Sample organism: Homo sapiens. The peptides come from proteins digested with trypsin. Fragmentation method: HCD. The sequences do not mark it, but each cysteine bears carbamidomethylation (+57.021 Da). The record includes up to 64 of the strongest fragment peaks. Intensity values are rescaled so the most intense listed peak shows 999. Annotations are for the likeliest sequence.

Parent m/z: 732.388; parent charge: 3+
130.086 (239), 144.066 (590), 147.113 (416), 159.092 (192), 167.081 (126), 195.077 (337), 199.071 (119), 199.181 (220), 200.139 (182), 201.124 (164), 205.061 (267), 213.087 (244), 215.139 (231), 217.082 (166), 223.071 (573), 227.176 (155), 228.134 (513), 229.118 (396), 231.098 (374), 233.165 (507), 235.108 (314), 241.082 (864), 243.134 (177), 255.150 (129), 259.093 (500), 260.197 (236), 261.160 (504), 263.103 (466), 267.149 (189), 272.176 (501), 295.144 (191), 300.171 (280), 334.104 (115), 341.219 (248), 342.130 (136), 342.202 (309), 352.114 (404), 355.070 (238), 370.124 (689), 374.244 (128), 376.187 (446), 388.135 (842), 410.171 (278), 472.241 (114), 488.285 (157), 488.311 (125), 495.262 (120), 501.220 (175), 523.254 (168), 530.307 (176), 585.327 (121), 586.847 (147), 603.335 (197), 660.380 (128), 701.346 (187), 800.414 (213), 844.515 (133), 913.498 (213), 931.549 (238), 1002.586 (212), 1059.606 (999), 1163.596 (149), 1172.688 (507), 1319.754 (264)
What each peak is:
- 147.113: y1 +K
- 260.197: y2 +L
- 488.311: y4 +EV
- 603.335: y5 +D
- 844.515: y7 +LK
- 931.549: y8 +S
- 1002.586: y9 +A
- 1059.606: y10 +G
- 530.307: y10(2+)
- 1172.688: y11 +L
- 586.847: y11(2+)
- 1319.754: y12 +F
- 660.380: y12(2+)
- 259.093: b2 +(ac)-ES
- 388.135: b3 +E
- 501.220: b4 +I
- 130.086: y1-17
- 585.327: y5-18
- 241.082: b2-18
- 370.124: b3-18
- 144.066: a1
- 231.098: a2
- 199.071: internal SE-18
- 199.181: internal II-28
- 201.124: internal SL
- 215.139: internal EI-28
- 217.082: internal SE
- 227.176: internal II
- 229.118: internal ID
- 233.165: internal FL-28
- 235.108: internal DF-28
- 243.134: internal EI
- 261.160: internal FL
- 263.103: internal DF
- 267.149: internal FF-28
- 295.144: internal FF
- 342.202: internal IID
- 376.187: internal IDF
- 410.171: internal DFF
- 472.241: internal KDEV
- 523.254: internal IDFF
Peptide candidates:
#1 (ac)-ESEIIDFFLGASLKDEVLK | firm
Mods: acetylation on the N-terminus | Calculated mass: 2194.1409 Da | Matched intensity: 70% | Bonds covered: 13 of 18 | Source protein: Small ribosomal subunit protein uS5 (RPS2, P15880) | Position in protein: 90-108 | Taxon: Homo sapiens | Stretches of unproven order: E1-S2, I5-F7, L13-K14, E16-V17